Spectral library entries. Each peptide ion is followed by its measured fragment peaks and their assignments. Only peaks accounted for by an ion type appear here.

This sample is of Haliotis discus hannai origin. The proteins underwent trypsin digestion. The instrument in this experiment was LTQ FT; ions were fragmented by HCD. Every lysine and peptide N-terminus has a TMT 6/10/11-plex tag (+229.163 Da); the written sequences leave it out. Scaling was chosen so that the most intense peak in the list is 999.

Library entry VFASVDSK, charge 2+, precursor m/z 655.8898
120.081,230 = imm F
230.170,999 = whole tag
301.243,325 = a1
329.238,362 = b1
376.275,338 = y1
448.311,31 = a2
463.307,144 = y2
476.307,94 = b2
634.375,73 = b4
733.444,43 = b5
835.471,138 = y6
848.469,59 = b6
935.502,17 = b7
964.529,18 = y7-H2O
982.540,260 = y7
Certainty: very high

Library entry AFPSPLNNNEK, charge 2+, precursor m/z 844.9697
120.081,60 = imm F
230.170,999 = whole tag
273.212,295 = a1
301.207,762 = b1
376.275,289 = y1
420.280,249 = a2
448.275,457 = b2
505.318,73 = y2
529.294,46 = y7²⁺
604.364,57 = a4
619.361,86 = y3
621.342,45 = y9²⁺
632.357,101 = b4
733.403,78 = y4
830.421,42 = y5-NH3
847.445,107 = y5
1057.582,165 = y7
1144.617,51 = y8
1224.640,59 = y9-NH3
1241.668,185 = y9
1388.740,47 = y10
Certainty: very high

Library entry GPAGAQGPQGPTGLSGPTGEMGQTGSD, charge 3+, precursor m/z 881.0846
134.045,84 = y1
145.061,63 = internal-SG
155.081,143 = internal-GP
159.076,110 = internal-TG
171.113,113 = internal-GL
181.097,118 = internal-PT-H2O
186.087,110 = internal-QG
199.107,134 = internal-PT
203.066,136 = y2-H2O
221.076,241 = y2
226.118,227 = internal-PQ
230.170,157 = whole tag
238.118,282 = internal-GPT-H2O
246.108,101 = internal-TGS
256.129,212 = internal-GPT
260.087,93 = y3-H2O
269.124,61 = internal-GQT-H2O
283.140,209 = internal-QGP
287.135,64 = internal-GQT
287.191,117 = b1
313.150,69 = internal-GPTG
317.127,87 = internal-MGQ
340.161,59 = internal-GPQG
361.135,176 = y4-H2O
379.145,177 = y4
385.171,111 = internal-PTGE
427.286,68 = a3
455.281,206 = b3
512.303,421 = b4
555.344,236 = a5
573.233,58 = internal-PTGEMG
583.339,581 = b5
683.403,202 = a6
711.398,999 = b6
751.391,63 = b7-NH3
768.420,888 = b7
965.535,163 = a9
993.530,627 = b9
1033.525,57 = b10-NH3
1050.551,390 = b10
1248.652,51 = b12
1305.677,52 = b13
1418.758,60 = b14
Certainty: very high